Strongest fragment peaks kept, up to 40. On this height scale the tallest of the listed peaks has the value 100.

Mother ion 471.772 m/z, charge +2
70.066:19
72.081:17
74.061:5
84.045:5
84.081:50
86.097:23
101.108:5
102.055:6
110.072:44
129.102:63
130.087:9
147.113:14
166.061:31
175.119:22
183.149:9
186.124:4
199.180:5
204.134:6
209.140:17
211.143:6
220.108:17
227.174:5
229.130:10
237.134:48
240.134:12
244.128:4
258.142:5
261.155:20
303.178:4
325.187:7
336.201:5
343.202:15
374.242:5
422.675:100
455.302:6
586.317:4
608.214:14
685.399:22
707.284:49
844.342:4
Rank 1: KEPALTAGR, probability 0.90
Mods: none; Formula: C40H71N13O13; Bonds covered: 3 of 8; Source protein: Interferon regulatory factor 2-binding protein 2 (IRF2BP2, Q7Z5L9); Taxon: Homo sapiens; Measured neutral mass: 941.529 Da
Interpreted peaks: 175.119 is y1, 303.178 is y3, 685.399 is y7, 343.202 is y7^2, 258.142 is b2, 240.134 is b2-H2O, 261.155 is b5-H2O^2, 101.108 is a1, 70.066 is immonium P, 74.061 is immonium T, 84.045 is immonium E-H2O, 84.081 is immonium K-NH3, 86.097 is immonium L/I, 102.055 is immonium E

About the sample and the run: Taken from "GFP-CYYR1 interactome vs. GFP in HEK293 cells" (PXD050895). In terms of species, the sample is from Homo sapiens. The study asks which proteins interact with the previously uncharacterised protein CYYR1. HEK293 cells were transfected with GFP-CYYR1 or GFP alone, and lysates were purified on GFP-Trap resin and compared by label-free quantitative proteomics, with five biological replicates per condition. The sample: strain: HEK293; material: cell lysate; extract: GFP-Trap affinity pull-down. Protease used: trypsin. For these measurements the instrument was Q Exactive HF-X and fragmentation was done by HCD.